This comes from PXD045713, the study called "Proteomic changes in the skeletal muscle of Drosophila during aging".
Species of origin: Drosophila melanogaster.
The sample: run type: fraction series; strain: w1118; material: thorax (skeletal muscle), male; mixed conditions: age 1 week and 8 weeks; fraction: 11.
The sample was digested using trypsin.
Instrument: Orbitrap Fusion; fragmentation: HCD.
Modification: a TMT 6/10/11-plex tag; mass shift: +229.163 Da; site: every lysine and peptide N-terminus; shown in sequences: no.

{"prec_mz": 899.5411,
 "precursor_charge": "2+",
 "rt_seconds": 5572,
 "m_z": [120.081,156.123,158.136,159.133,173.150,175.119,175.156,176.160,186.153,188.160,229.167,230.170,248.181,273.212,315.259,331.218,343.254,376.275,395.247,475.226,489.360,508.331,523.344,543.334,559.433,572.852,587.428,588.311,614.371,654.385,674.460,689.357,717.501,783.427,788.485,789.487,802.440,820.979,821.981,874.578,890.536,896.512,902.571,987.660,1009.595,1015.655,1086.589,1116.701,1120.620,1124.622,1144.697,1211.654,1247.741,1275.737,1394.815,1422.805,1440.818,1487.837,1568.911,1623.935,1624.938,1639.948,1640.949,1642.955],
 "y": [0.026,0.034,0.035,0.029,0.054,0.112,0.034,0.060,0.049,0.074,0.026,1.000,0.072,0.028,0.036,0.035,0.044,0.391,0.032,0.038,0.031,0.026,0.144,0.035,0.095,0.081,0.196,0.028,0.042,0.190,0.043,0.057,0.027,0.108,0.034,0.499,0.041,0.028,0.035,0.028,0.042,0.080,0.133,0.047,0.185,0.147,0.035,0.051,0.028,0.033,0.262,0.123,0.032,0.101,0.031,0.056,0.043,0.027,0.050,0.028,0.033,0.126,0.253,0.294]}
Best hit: KSDLLEMFK (99%)
Calculated monoisotopic mass: 1797.0679 Da; Precursor mass error: -0.1 ppm; Cleavages seen: 8 of 8; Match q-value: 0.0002; Protein's organism: Drosophila melanogaster; Order not shown by the fragments: none
Explained peaks:
* 120.081 = immonium F
* 230.170 = cleaved tag
* 376.275 = y1
* 508.331 = b5(2+)
* 523.344 = y2
* 559.433 = a1
* 572.852 = b6(2+)
* 587.428 = b1
* 654.385 = y3
* 674.460 = b2
* 783.427 = y4
* 789.487 = b3
* 874.578 = a4
* 890.536 = parent-18(2+)
* 896.512 = y5
* 902.571 = b4
* 987.660 = a5
* 1009.595 = y6
* 1015.655 = b5
* 1116.701 = a6
* 1124.622 = y7
* 1144.697 = b6
* 1211.654 = y8
* 1247.741 = a7
* 1275.737 = b7
* 1394.815 = a8
* 1422.805 = b8